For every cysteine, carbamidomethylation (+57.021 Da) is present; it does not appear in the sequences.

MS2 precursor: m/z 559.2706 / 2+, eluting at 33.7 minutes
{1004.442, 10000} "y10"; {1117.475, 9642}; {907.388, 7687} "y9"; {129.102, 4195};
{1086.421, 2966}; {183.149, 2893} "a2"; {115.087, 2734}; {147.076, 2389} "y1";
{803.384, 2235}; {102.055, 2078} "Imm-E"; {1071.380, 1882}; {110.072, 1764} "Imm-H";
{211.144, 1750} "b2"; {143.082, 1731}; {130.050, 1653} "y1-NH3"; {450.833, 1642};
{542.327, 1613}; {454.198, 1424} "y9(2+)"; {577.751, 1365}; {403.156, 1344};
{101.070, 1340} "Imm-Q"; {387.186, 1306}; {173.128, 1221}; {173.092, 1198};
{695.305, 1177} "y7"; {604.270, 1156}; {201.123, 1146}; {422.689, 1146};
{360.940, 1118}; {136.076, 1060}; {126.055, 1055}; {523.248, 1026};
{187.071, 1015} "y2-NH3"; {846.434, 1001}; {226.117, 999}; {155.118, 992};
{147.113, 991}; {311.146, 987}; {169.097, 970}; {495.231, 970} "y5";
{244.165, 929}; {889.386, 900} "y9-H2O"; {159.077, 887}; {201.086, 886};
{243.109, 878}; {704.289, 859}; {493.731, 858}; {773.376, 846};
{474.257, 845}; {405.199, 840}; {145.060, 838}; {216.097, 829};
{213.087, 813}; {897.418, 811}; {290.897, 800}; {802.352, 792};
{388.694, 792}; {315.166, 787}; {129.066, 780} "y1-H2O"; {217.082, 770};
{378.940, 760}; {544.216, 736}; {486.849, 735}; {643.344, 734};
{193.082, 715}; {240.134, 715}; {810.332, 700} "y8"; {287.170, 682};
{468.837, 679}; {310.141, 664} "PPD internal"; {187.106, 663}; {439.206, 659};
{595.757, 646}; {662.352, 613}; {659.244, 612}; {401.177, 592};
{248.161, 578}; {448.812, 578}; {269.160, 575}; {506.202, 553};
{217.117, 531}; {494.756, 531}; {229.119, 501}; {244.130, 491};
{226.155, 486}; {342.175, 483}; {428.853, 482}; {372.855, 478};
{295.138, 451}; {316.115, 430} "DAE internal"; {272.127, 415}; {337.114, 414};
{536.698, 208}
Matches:
1. LPPDAEGPHGQ, probability 0.90
PTMs: none
Molecular formula: C48H72N14O17
Monoisotopic mass: 1116.5200 Da
Share of listed intensity explained: 33%
Observed mass: 1116.527 Da

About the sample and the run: Organism of origin: Mus musculus. Undigested sample; no protease applied. Analysis was carried out on Q Exactive.